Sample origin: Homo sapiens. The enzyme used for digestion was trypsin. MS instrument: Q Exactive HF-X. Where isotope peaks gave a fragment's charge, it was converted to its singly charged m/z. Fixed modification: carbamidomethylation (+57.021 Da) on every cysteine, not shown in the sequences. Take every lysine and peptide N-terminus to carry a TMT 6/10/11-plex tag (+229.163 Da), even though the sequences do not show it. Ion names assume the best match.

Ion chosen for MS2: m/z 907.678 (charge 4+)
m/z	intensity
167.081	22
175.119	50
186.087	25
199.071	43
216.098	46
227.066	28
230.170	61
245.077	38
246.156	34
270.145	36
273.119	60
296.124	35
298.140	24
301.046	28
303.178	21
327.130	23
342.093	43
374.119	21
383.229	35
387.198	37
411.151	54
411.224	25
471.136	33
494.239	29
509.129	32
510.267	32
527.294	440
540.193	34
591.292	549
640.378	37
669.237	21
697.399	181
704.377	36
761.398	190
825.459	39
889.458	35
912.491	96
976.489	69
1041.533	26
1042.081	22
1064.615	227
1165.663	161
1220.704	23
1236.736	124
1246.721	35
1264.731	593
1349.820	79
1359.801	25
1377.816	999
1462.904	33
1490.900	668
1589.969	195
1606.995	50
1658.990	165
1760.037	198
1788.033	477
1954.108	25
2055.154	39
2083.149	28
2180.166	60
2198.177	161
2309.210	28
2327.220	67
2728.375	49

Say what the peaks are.
175.119 [y1], 246.156 [y2], 494.239 [y4], 591.292 [y5], 704.377 [y6], 761.398 [y7], 889.458 [y8], 976.489 [y9], 1064.615 [b5], 1165.663 [b6], 1264.731 [b7], 1377.816 [b8], 1490.900 [b9], 1589.969 [b10], 527.294 [y5-CH4SO], 640.378 [y6-CH4SO], 697.399 [y7-CH4SO], 825.459 [y8-CH4SO], 912.491 [y9-CH4SO], 1041.533 [y10-CH4SO], 1246.721 [b7-H2O], 1359.801 [b8-H2O], 1658.990 [b11-H3PO4], 1788.033 [b12-H3PO4], 1236.736 [a7], 1349.820 [a8], 1462.904 [a9], 186.087 [internal QG], 216.098 [internal SQ], 227.066 [internal ED-H2O], 245.077 [internal ED], 273.119 [internal SQG], 374.119 [internal EDE], 509.129 [internal PS[Phospho]ED], 230.170 [cleaved tag]

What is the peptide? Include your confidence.
TFNKDTVIIVS[Phospho]EPS[Phospho]EDEESQGLPTM[Oxidation]AR 0.95

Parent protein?
SWI/SNF-related matrix-associated actin-dependent regulator of chromatin subfamily A containing DEAD/H box 1 (SMARCAD1, Q9H4L7), residues 114 to 140.